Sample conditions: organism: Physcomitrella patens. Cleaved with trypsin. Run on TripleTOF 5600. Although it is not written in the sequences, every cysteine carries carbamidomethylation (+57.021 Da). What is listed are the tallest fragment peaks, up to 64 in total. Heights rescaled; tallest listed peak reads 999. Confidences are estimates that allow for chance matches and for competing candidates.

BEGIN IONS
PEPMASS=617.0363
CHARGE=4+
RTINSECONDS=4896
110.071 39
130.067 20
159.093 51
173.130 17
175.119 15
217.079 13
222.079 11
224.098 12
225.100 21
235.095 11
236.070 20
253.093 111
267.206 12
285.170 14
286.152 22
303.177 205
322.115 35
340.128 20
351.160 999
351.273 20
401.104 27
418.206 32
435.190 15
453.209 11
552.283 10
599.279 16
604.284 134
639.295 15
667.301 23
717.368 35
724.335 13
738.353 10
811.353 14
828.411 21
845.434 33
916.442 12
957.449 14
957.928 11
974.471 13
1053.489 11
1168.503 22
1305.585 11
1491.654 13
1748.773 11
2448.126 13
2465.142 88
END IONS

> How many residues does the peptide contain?
19 residues long.

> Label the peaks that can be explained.
mz,ion
110.07,imm H
159.09,imm W
175.12,y_1
225.10,a_2
253.09,b_2
286.15,y_2-NH3
303.18,y_2
322.12,b_3-H2O
340.13,b_3
418.21,y_3
435.19,b_4-H2O
453.21,b_4
552.28,b_5
604.28,y_4
667.30,b_6
717.37,y_5
738.35,y_17^3
828.41,y_6-NH3
845.43,y_6
974.47,y_7
1305.59,b_11
1491.65,b_12
1748.77,b_14

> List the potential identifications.
#1 DHSLVDETDRHWEQIWDQR - almost certain